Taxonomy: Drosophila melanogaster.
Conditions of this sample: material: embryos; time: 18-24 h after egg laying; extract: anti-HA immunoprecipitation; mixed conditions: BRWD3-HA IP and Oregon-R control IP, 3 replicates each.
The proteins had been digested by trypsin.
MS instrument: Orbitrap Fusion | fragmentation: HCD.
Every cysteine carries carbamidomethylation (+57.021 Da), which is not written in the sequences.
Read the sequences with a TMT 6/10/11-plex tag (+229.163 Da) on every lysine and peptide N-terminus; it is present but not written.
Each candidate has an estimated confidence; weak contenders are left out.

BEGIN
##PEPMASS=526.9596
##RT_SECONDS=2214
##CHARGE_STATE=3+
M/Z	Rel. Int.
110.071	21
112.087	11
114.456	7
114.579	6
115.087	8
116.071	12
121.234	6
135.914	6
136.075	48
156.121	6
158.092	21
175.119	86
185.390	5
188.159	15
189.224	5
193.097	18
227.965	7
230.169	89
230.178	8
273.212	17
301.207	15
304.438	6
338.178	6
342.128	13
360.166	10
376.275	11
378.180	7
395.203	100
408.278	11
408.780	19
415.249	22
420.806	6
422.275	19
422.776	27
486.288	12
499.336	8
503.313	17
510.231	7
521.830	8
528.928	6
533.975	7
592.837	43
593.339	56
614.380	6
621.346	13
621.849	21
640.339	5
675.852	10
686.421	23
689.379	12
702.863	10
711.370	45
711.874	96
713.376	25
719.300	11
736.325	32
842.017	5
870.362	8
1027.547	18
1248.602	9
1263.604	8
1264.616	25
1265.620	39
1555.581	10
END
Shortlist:
1. ANAKPEDGYR: 99%
Elemental formula: C63[13C]8H113N17[15N]2O21; Calculated mass: 1577.8567 Da; Intensity explained: 50%; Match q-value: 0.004; Observed mass: 1577.857 Da; Order not shown by the fragments: P5-E6
Peak identities: 112.087 = immonium R-17 | 136.075 = immonium Y | 158.092 = y1-17 | 175.119 = y1 | 230.169 = intact tag | 273.212 = a1 | 301.207 = b1 | 338.178 = y2 | 342.128 = internal PED | 378.180 = y3-17 | 395.203 = y3 | 415.249 = b2 | 422.275 = b4(2+) | 486.288 = b3 | 510.231 = y4 | 592.837 = b7(2+) | 593.339 = b7(2+) iso1 | 621.346 = b8(2+) | 719.300 = y6-17 | 736.325 = y6